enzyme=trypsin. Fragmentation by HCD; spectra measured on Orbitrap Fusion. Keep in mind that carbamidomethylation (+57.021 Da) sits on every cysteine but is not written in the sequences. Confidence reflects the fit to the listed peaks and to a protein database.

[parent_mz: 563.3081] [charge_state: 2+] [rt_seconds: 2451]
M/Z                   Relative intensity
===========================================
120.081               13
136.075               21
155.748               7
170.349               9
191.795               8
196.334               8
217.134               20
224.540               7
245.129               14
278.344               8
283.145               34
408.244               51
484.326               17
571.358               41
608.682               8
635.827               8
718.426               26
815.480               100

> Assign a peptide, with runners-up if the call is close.
YFPFSPVLR (prob. 99%)

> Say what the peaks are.
120.081	F immonium
136.075	Y immonium
217.134	int. FP-28
245.129	int. FP
283.145	a2
408.244	y7^2+
484.326	y4
571.358	y5
718.426	y6
815.480	y7

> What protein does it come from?
Nicotinate phosphoribosyltransferase (pncB1, A0A0D8FYM0), residues 118 to 126.